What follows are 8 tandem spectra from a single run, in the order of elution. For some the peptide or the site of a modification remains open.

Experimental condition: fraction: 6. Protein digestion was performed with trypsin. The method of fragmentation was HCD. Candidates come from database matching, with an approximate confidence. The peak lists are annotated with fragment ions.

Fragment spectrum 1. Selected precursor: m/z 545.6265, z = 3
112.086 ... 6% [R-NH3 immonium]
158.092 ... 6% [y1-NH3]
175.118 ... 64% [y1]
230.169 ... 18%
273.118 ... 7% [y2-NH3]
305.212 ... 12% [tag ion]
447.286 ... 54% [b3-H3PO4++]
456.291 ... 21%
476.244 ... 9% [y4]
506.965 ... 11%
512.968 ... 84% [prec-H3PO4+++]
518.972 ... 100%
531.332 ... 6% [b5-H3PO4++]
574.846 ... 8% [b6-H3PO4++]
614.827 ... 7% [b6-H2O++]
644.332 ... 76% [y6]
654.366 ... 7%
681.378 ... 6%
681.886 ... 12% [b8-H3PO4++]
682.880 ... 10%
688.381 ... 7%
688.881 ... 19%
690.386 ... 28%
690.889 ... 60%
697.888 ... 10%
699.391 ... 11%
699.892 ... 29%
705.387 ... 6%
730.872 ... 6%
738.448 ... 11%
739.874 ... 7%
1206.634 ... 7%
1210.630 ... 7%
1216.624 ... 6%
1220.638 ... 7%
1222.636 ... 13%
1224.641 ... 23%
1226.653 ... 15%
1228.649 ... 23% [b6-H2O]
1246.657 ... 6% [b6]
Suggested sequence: [+304.2071]-SK[+304.2071]S[+79.9663]PASVDR - 90%; else [+304.2071]-S[+79.9663]K[+304.2071]SPASVDR - 5%
Positional isomers that this scan does not fully resolve.
Modified residues: a TMTpro tag on the N-terminus, a TMTpro tag on K2 and phosphorylation on S3
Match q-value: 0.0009
Order taken from the database: S1-S3, P4-A5, V7-D8

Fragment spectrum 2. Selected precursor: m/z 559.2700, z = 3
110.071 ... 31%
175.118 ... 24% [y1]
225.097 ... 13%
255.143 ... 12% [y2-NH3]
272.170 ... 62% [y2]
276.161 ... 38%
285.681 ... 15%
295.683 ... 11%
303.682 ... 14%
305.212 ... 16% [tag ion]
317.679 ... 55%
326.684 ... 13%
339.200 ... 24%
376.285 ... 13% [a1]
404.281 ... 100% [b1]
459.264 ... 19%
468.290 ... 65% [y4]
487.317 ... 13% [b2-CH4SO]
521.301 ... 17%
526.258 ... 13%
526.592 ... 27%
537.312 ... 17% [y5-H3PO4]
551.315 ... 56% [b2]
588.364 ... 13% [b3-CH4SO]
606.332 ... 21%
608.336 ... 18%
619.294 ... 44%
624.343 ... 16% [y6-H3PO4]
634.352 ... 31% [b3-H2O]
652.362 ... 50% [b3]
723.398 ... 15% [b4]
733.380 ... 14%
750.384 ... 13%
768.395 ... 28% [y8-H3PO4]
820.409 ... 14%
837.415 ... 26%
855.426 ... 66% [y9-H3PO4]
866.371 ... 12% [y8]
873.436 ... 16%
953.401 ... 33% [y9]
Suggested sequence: [+304.2071]-VM[+15.9949]TASGSSS[+79.9663]PVPR - 95%
Modified residues: a TMTpro tag on the N-terminus, oxidation on M2 and phosphorylation on S9
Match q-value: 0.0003
Order taken from the database: G6-S9, P10-V11

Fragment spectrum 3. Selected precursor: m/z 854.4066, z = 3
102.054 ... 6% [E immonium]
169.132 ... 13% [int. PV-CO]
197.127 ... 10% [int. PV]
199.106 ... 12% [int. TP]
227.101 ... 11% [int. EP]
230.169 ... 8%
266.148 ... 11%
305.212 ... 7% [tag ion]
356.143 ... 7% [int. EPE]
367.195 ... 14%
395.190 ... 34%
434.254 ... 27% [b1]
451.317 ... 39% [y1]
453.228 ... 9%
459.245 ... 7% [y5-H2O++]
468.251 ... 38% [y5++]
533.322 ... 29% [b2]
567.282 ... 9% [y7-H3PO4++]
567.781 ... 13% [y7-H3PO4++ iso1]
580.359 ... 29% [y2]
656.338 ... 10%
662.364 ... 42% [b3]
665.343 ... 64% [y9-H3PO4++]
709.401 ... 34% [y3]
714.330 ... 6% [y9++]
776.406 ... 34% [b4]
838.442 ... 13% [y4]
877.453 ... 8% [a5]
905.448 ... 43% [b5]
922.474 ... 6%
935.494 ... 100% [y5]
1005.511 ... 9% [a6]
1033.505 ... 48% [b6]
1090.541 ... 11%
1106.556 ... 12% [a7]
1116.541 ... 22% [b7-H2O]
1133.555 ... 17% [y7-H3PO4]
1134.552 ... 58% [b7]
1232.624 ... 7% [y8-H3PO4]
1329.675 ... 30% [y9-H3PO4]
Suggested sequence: [+304.2071]-EVENEQTPVS[+79.9663]EPEEEK[+304.2071] - 98%
Modified residues: a TMTpro tag on the N-terminus, phosphorylation on S10 and a TMTpro tag on K16
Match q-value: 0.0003
Order taken from the database: P8-E11

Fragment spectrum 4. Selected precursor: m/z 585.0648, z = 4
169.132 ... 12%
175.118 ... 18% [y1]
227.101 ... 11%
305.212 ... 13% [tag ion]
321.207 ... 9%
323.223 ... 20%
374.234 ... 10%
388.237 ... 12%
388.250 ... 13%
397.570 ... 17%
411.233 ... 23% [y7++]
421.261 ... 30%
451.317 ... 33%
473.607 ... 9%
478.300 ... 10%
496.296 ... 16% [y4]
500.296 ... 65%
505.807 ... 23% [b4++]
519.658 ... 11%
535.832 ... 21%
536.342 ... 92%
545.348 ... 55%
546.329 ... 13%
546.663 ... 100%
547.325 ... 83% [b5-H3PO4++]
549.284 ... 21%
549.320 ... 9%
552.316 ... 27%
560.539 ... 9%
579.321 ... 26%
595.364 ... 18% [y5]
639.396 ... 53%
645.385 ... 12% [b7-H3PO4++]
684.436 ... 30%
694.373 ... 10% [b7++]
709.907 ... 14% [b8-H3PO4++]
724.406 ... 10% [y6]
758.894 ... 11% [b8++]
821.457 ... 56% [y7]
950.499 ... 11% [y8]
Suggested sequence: [+304.2071]-DTGK[+304.2071]T[+79.9663]PVEPEVAIHR - 95%
Modified residues: a TMTpro tag on the N-terminus, a TMTpro tag on K4 and phosphorylation on T5
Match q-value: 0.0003
Order taken from the database: D1-K4, T5-V7, A12-H14

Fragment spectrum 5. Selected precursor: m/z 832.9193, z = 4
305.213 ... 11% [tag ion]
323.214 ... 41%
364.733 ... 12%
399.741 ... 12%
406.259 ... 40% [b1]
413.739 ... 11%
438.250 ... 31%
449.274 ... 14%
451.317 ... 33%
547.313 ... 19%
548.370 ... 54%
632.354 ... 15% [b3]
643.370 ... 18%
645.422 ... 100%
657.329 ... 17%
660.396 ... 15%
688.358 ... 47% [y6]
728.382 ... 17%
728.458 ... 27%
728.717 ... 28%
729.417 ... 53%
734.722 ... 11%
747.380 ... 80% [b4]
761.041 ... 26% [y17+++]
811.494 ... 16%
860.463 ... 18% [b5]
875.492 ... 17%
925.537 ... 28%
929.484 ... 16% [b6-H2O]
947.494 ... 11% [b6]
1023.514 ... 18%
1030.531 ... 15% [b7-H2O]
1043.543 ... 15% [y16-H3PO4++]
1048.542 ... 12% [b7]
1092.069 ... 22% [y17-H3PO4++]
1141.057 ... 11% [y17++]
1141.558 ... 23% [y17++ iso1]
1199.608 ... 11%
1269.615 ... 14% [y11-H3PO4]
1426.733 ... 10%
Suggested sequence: [+304.2071]-TPEDISTPPEGTK[+304.2071]PC[+57.0215]LQT[+79.9663]PVTSER - 90%
Modified residues: a TMTpro tag on the N-terminus, a TMTpro tag on K13, carbamidomethylation on C15 and phosphorylation on T18
Order taken from the database: P2-E3, P8-T18, P19-R24

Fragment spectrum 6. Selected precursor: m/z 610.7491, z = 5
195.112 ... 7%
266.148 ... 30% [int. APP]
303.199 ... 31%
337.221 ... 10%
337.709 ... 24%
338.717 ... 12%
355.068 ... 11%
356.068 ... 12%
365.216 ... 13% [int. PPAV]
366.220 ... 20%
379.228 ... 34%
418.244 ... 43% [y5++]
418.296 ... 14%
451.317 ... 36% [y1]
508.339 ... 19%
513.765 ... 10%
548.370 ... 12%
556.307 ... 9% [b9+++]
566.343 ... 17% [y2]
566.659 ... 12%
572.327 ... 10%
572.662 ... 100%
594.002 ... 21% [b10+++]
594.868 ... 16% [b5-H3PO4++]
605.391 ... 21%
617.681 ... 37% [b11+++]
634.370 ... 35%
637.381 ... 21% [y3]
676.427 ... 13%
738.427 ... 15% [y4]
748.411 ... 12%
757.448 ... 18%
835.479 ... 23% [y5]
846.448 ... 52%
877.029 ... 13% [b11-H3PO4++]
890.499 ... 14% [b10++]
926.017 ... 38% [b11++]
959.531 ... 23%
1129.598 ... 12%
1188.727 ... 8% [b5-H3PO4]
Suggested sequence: [+304.2071]-K[+304.2071]RPES[+79.9663]PPSVLAPPAVPTADK[+304.2071] - 90%
Modified residues: a TMTpro tag on the N-terminus, a TMTpro tag on K1, phosphorylation on S5 and a TMTpro tag on K20
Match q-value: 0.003
Order taken from the database: K1-V9, P12-V15

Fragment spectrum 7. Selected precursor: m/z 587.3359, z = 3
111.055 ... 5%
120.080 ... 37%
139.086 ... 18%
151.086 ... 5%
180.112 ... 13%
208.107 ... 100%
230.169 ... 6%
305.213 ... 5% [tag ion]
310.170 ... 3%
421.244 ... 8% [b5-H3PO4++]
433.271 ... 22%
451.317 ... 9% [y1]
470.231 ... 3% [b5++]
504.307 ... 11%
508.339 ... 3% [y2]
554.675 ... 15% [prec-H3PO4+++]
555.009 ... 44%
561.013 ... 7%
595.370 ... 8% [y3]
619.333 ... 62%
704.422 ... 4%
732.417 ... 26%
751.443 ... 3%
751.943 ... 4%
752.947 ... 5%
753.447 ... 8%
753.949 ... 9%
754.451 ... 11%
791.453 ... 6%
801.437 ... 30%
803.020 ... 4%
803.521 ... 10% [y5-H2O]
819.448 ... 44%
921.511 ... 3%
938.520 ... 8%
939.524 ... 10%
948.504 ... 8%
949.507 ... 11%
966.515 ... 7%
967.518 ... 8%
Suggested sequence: [+304.2071]-RPVS[+79.9663]DLLSGK[+304.2071] - 30%

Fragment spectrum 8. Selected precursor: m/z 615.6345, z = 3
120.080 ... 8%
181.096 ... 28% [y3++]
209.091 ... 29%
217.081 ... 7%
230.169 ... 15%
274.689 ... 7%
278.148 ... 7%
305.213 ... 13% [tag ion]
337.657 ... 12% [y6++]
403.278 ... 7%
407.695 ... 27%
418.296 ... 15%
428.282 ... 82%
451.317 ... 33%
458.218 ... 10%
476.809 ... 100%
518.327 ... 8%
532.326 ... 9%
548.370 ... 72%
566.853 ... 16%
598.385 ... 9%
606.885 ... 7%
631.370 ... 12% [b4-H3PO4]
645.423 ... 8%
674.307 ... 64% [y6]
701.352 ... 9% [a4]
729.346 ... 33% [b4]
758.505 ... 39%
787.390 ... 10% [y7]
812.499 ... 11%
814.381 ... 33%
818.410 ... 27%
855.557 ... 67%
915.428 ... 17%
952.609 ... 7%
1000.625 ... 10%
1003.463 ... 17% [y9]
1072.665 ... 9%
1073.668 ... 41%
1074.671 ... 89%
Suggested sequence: [+304.2071]-SS[+79.9663]GLISELPSEEGR - 45%; else [+304.2071]-S[+79.9663]SGLISELPSEEGR - 20%
Positional isomers that this scan does not fully resolve.